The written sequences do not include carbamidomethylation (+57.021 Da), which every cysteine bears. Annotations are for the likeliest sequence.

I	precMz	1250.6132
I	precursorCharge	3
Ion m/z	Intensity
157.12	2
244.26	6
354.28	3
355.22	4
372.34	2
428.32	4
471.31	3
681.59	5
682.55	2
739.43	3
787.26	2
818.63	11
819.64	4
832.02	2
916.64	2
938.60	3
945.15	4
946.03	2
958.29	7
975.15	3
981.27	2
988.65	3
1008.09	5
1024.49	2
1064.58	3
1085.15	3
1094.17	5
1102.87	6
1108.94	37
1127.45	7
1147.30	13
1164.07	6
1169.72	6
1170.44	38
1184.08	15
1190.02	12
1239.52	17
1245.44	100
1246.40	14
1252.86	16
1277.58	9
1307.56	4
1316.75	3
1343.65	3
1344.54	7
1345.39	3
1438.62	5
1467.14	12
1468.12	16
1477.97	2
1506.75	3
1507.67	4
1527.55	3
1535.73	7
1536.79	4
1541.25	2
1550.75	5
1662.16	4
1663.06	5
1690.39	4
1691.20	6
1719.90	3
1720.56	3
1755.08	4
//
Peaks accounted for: y2 at 244.26, y3-H2O at 354.28, y3-NH3 at 355.22, y3 at 372.34, b4 at 428.32, y4 at 471.31, y6 at 681.59, y6 isotope at 682.55, b7 at 739.43, y7 at 818.63, y7 isotope at 819.64, b18++ at 945.15, b10 at 1064.58, b23-H2O++ at 1170.44, y26++ at 1343.65, b29++ at 1467.14, y32++ at 1662.16
Matches:
1. SPQN[Deamidated]SHSHSTPSSSVRPNSPSPTALAFGDHPIVQPK, probability 75%
2. SPQ[Deamidated]NSHSHSTPSSSVRPNSPSPTALAFGDHPIVQPK, probability 5%
3. none of these, probability 20%
Localization is not certain.
Protein match: Serine/threonine-protein kinase tousled-like 1 (TLK1, Q9UKI8); Protein positions: 170-205

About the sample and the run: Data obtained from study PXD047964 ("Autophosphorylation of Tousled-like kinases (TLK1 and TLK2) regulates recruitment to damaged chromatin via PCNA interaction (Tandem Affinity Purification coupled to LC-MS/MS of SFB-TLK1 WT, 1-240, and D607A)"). Species: Homo sapiens. The sample: strain: HEK293T; material: cells; treatment: tandem affinity purification with SFB-TLK1 bait; extract: streptavidin and S-protein affinity purified complexes. The proteins were cleaved with trypsin. Acquired on Orbitrap Fusion Lumos. Low-resolution MS/MS; allow 0.5 m/z on fragment masses.